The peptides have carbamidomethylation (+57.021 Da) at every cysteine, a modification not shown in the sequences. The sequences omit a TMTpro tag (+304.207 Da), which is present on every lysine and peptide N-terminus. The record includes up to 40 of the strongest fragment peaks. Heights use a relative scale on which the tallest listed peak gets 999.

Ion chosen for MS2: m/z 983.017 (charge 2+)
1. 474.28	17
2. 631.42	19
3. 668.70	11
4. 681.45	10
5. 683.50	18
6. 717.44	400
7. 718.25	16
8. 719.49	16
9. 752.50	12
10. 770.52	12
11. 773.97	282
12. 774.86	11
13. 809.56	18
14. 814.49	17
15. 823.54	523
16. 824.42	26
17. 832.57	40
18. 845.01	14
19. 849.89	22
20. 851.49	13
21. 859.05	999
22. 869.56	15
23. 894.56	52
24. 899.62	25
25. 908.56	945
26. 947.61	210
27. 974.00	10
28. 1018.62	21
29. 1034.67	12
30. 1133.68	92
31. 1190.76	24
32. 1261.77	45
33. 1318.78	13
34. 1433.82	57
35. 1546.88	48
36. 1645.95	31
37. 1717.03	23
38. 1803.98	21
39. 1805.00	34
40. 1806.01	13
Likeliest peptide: REEIDSVGAGDIVAVM - secure, 99%
Elemental formula: C77[13C]7H142N20[15N]2O29S
Monoisotopic mass: 1964.0209 Da
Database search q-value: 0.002
Taxon: Streptomyces venezuelae
Specificity: one end was not made by the enzyme
Order not shown by the fragments: R1-D5, V7-G8
Peaks accounted for: b11++ = 717.44, b12++ = 773.97, b13++ = 823.54, b14++ = 859.05, b15-H2O++ = 899.62, b15++ = 908.56, b5+ = 947.61, y11+ = 1018.62, b6+ = 1034.67, y12+ or b7+ = 1133.68, b8+ = 1190.76, b9+ = 1261.77, b10+ = 1318.78, b11+ = 1433.82, b12+ = 1546.88, b13+ = 1645.95, b14+ = 1717.03

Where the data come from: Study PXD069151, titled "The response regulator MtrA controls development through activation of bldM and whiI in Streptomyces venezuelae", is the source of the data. Derived from Streptomyces venezuelae. Mycelium from 5-day agar colonies lysed (SDS, French press, boiling), methanol/chloroform precipitated, trypsin digested, TMT16plex (12 channels) labelled, pooled, high-pH reversed-phase fractionated, analysed on Orbitrap Eclipse with RTS. Recorded for this sample: strain: NRRL B-65442; material: mycelium from agar colonies; time: 5 days; mixed channels: wild type and mtrA deletion, each on MYM agar and R2YE agar; genome: NZ_CP018074.1. Digestion of the proteins employed trypsin. Acquired on Orbitrap Eclipse with CID. Low-resolution MS/MS; allow 0.5 m/z on fragment masses.